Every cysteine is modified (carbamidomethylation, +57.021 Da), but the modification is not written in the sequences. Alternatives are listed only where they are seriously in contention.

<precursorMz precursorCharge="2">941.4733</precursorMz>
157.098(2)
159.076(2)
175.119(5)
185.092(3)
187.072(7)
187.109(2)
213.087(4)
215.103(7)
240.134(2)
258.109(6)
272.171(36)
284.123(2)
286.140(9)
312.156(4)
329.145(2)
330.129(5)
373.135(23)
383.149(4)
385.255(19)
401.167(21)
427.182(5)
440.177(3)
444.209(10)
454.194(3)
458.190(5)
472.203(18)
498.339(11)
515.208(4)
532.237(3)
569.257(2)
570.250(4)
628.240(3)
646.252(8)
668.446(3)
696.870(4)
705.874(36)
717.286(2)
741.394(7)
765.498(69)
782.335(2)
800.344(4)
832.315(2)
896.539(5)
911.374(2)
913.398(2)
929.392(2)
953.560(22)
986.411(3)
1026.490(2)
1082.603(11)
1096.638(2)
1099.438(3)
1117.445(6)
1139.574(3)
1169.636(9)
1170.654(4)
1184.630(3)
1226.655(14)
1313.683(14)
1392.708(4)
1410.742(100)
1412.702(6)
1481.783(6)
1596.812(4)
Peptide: ADVDAPSGSEGMPGIIIPR - 99%
Modified residues: none
Elemental formula: C80H132N22O28S
Backbone bonds with an ion: 16 of 18
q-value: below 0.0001
Residues the ladder does not order: A1-D2, G14-I15
Fragment annotation:
- y1+, 175.119
- y2+, 272.171
- y3+, 385.255
- y4+, 498.339
- y6+, 668.446
- y7+, 765.498
- y8+, 896.539
- y9+, 953.560
- y10+, 1082.603
- y11+, 1169.636
- y12+, 1226.655
- y13+, 1313.683
- y14+, 1410.742
- y14++, 705.874
- y15+, 1481.783
- y15++, 741.394
- y16+, 1596.812
- b2+, 187.072
- b3+, 286.140
- b4+, 401.167
- b5+, 472.203
- b6+, 569.257
- b9+, 800.344
- b10+, 929.392
- b11+, 986.411
- b12+, 1117.445
- y14-H2O++, 696.870
- b5-H2O+, 454.194
- b9-H2O+, 782.335
- b10-H2O+, 911.374
- b12-H2O+, 1099.438
- a2+, 159.076
- a5+, 444.209
- int(PS-CO), 157.098
- int(PS), 185.092
- int(DV-CO), 187.109
- int(DV), 215.103
- int(DAP), 284.123
- int(PSGS), 329.145
- int(DVD), 330.129
- int(PSGSE), 458.190
- int(PSGSEG), 515.208

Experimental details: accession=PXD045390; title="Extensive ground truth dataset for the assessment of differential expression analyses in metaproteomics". Protease for the digest: trypsin. The peptide ions were fragmented by HCD; the mass spectrometer was Orbitrap Exploris 480.